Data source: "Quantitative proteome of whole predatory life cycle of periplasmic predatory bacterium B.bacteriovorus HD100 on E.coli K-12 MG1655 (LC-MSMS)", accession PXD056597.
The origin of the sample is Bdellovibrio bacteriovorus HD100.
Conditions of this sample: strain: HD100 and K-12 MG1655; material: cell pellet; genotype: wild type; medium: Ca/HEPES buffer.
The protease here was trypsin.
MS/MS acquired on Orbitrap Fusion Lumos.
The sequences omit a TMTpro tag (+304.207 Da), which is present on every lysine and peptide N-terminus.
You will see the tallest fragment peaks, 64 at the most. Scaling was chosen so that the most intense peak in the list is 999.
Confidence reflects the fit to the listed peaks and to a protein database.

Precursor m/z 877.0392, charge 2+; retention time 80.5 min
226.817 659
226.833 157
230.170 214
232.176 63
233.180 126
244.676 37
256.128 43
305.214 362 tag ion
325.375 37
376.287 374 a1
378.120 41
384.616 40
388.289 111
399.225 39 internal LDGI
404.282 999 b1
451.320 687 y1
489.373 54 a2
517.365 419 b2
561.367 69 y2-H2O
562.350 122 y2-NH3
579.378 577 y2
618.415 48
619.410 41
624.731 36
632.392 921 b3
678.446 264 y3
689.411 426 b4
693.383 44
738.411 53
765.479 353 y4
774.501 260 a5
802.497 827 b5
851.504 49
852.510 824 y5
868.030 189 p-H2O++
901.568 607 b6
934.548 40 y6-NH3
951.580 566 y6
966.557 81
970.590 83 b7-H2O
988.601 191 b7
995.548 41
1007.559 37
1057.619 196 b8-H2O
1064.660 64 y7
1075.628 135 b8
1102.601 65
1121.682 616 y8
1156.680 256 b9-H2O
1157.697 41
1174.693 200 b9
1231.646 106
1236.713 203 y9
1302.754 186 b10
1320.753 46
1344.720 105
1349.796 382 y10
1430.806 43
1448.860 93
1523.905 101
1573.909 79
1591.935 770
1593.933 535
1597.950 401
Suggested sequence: VLDGIVSSVQK (99%)
Mods: only the fixed ones
Chemical formula: C66[13C]14H139N15[15N]4O23
Precursor mass error: -0.2 ppm
Intensity explained: 73%
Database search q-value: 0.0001
Measured neutral mass: 1752.064 Da
Likely co-fragmented peptide: VTLAYNPSHLETVNAVALGMAR, charge 3, m/z 877.81; its peaks: b3 = 618.415, b6 = 966.557, y11 = 1102.601, y12 = 1231.646, y13 = 1344.720